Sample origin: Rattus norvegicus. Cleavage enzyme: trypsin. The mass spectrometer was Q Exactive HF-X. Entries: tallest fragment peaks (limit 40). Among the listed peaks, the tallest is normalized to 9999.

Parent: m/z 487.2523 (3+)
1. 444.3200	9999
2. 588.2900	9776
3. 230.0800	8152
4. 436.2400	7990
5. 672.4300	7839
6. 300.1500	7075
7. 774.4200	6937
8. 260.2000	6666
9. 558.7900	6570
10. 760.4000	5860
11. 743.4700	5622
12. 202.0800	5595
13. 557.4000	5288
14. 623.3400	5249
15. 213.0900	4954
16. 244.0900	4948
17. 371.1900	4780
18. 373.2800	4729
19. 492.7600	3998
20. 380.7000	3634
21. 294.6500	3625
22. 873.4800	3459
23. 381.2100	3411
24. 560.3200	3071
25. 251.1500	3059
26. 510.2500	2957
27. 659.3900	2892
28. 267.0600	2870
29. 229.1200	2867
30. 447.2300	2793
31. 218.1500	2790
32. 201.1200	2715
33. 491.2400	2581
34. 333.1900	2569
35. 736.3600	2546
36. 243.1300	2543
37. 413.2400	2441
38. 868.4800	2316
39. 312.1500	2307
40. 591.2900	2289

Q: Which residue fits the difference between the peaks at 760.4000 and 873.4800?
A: With a residue mass of 113.0841, leucine or isoleucine (L/I) matches the gap of 113.0800.

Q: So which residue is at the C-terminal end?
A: Lysine, K.

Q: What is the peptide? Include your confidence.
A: ETIDQLHLEYAK
Probability: 0.99

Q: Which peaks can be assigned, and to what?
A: 558.7900 y9^2, 760.4000 y6, 623.3400 y5, 213.0900 b2-18, 492.7600 y8-17^2, 380.7000 y6^2, 873.4800 y7, 381.2100 y3, 510.2500 y4, 218.1500 y2, 201.1200 y2-17